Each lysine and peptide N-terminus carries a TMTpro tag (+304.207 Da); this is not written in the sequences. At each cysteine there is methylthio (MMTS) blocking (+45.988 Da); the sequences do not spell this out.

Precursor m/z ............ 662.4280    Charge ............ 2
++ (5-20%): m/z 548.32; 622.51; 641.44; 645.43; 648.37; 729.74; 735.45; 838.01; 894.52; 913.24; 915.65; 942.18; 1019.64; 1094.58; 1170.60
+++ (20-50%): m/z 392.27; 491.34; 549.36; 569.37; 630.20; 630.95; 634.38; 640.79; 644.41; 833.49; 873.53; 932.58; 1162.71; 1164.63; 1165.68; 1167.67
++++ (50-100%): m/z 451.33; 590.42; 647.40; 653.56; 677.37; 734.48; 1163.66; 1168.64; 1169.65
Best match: SVVSPVK [very high, 99%]
Molecular formula: C48[13C]14H108N10[15N]4O16
Monoisotopic mass: 1322.8419 Da
Precursor mass error: -0.3 ppm
Intensity explained: 49%
Bond coverage: 5 of 6
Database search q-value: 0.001
Protein: Ankyrin-3 (ANK3, Q12955)
Location: 1677-1683
Organism: Homo sapiens
Residues whose order the peaks leave open: P5-V6
Peaks accounted for:
- b1, 392.27
- y1, 451.33
- b2, 491.34
- b3, 590.42
- y3, 647.40
- y3 isotope, 648.37
- parent-18(2+), 653.56
- b4, 677.37
- y4, 734.48
- y4 isotope, 735.45
- y5, 833.49
- b6, 873.53
- y6-17, 915.65
- y6, 932.58

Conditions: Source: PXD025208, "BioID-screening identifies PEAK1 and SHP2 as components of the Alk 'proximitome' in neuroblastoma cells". The origin of the sample is Homo sapiens. Sample conditions: strain: neuroblastoma cell line expressing inducible ALK-BirA*; material: cells; extract: streptavidin pull-down of biotinylated proteins. Cleaved with trypsin. Tandem mass spectra were obtained on Orbitrap Fusion Lumos by means of CID fragmentation. The fragment scans are low resolution (about ±0.5 m/z).